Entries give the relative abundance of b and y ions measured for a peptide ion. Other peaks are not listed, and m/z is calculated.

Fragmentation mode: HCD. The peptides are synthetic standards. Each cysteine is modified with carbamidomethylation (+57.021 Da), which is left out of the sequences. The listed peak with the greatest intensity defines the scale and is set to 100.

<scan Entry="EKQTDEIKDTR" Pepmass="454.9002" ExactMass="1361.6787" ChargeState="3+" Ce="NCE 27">
<MZ>175.119 244.129 258.145 260.148 276.167 316.690 366.164 381.211 386.203 391.194 422.706 438.725 487.251 489.249 519.289 544.267 553.278 594.791 602.278 617.325 632.373 731.321 761.415 844.405 876.442 977.490</MZ>
<rel_int>2 1 2 10 100 37 1 12 5 24 1 9 1 38 27 38 44 1 4 3 5 4 2 2 3 1</rel_int>
<ion>"y1" "b4++" "b2" "y4++" "y2" "y5++" "b6++" "y6++" "b3" "y3" "b7++" "y7++" "b4" "y8++" "y4" "b9++" "y9++" "b10++" "b5" "y10++" "y5" "b6" "y6" "b7" "y7" "y8"</ion>
</scan>

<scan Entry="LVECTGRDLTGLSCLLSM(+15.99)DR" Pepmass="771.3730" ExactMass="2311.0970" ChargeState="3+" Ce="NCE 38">
<MZ>175.119 213.160 290.146 342.202 437.181 524.213 637.297 658.337 750.381 931.430 997.444 1050.480 1145.562 1202.583</MZ>
<rel_int>100 64 11 12 11 71 64 11 33 22 22 12 14 45</rel_int>
<ion>"y1" "b2" "y2" "b3" "y3" "y4" "y5" "b12++" "y6" "b8" "y8" "y18++" "b10" "b11"</ion>
</scan>

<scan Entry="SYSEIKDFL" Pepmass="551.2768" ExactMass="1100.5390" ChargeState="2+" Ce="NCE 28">
<MZ>132.102 251.103 279.170 338.135 394.197 412.195 426.229 467.177 507.761 522.292 580.261 635.376 708.356 764.419 823.383 851.451 970.452 1014.514</MZ>
<rel_int>19 51 4 9 1 1 2 4 3 33 2 33 1 14 10 100 11 1</rel_int>
<ion>"y1" "b2" "y2" "b3" "y3" "b7++" "y7++" "b4" "y8++" "y4" "b5" "y5" "b6" "y6" "b7" "y7" "b8" "y8"</ion>
</scan>

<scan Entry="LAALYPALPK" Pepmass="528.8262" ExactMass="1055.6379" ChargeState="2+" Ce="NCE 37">
<MZ>147.113 185.128 244.166 256.166 263.173 344.705 357.250 369.250 428.287 525.340 629.366 688.403 700.403 801.487 872.524 943.561</MZ>
<rel_int>10 100 83 61 4 5 15 3 4 69 8 36 3 11 20 11</rel_int>
<ion>"y1" "b2" "y2" "b3" "y5++" "y6++" "y3" "b4" "y4" "y5" "b6" "y6" "b7" "y7" "y8" "y9"</ion>
</scan>

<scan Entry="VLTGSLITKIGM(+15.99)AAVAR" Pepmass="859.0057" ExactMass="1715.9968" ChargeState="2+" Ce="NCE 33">
<MZ>175.119 213.160 246.156 314.207 371.229 458.261 487.299 517.295 571.345 573.837 684.429 691.356 702.406 752.929 804.440 809.471 932.535 1026.656 1033.582 1083.677 1146.666 1259.750 1346.782 1403.804 1504.852</MZ>
<rel_int>40 35 12 10 13 29 9 13 26 15 16 59 18 41 45 19 34 13 100 11 48 14 10 17 11</rel_int>
<ion>"y1" "b2" "y2" "b3" "b4" "b5" "y5" "y10++" "b6" "y11++" "b7" "y7" "y14++" "y15++" "y8" "y16++" "y9" "b10" "y10" "b11" "y11" "y12" "y13" "y14" "y15"</ion>
</scan>

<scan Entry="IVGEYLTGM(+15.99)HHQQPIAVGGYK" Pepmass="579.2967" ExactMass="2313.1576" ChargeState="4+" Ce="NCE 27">
<MZ>147.113 213.160 270.181 310.176 367.198 402.734 424.219 523.287 536.593 547.272 559.271 562.287 584.966 594.325 599.322 639.321 667.852 675.371 682.335 701.342 707.409 734.365 741.370 769.880 804.461 820.404 876.946 896.446 932.520 958.478 1022.999 1051.510</MZ>
<rel_int>4 21 1 1 1 5 4 3 1 3 1 3 5 10 2 11 4 1 4 100 1 35 3 14 9 27 11 1 1 7 1 2</rel_int>
<ion>"y1" "b2" "b3" "y2" "y3" "y8++" "y4" "y5" "b14+++" "y15+++" "b10++" "b5" "y16+++" "y6" "y11++" "y17+++" "y12++" "b6" "y18+++" "y19+++" "y7" "y20+++" "y13++" "y14++" "y8" "y15++" "y16++" "b16++" "y9" "y17++" "y18++" "y19++"</ion>
</scan>

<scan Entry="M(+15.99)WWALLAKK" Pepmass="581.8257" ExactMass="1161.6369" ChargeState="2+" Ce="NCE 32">
<MZ>147.113 275.208 334.122 346.245 415.268 459.329 508.308 520.201 572.413 591.238 643.450 704.323 817.407 829.529 888.444 1015.609</MZ>
<rel_int>22 21 39 23 3 19 3 30 23 12 62 7 3 100 1 13</rel_int>
<ion>"y1" "y2" "b2" "y3" "y7++" "y4" "y8++" "b3" "y5" "b4" "y6" "b5" "b6" "y7" "b7" "y8"</ion>
</scan>

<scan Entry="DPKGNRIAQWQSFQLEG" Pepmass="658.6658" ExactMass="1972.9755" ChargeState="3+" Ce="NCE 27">
<MZ>205.082 213.087 318.166 446.225 490.767 583.807 647.836 691.352 764.886 828.916 885.458 980.527</MZ>
<rel_int>21 10 18 6 8 10 34 56 41 100 39 7</rel_int>
<ion>"y2" "b2" "y3" "y4" "b9++" "b10++" "b11++" "b12++" "b13++" "b14++" "b15++" "b9"</ion>
</scan>

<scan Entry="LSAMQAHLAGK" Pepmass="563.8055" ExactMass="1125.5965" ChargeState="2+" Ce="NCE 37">
<MZ>147.113 201.123 204.134 272.160 275.171 388.255 428.229 507.263 525.314 596.352 724.410 739.356 855.451 926.488 1013.520</MZ>
<rel_int>87 71 76 53 84 56 20 21 84 100 64 52 87 42 58</rel_int>
<ion>"y1" "b2" "y2" "b3" "y3" "y4" "y8++" "y10++" "y5" "y6" "y7" "b7" "y8" "y9" "y10"</ion>
</scan>

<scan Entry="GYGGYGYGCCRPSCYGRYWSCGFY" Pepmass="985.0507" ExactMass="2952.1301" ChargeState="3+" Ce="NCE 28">
<MZ>182.081 221.092 278.114 329.150 335.135 498.198 929.893 986.388 1009.908 1089.924 1118.434 1138.477 1160.959 1195.499 1199.966 1228.477 1284.490 1310.009 1313.001 1338.519 1358.562 1367.030 1386.535 1702.678</MZ>
<rel_int>20 22 15 8 17 3 3 4 6 7 50 6 3 4 18 100 4 17 17 15 3 52 8 3</rel_int>
<ion>"y1" "b2" "b3" "y2" "b4" "b5" "y14++" "b17++" "y15++" "y16++" "y17++" "y8" "b19++" "y9" "y18++" "y19++" "b21++" "y20++" "b22++" "y21++" "y10" "y22++" "b23++" "y13"</ion>
</scan>

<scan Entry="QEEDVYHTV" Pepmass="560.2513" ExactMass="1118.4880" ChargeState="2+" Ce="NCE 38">
<MZ>110.071 118.086 219.134 258.108 356.193 387.151 519.256 618.325 733.352 862.394</MZ>
<rel_int>100 3 13 4 29 2 11 4 4 2</rel_int>
<ion>"immonium H" "y1" "y2" "b2" "y3" "b3" "y4" "y5" "y6" "y7"</ion>
</scan>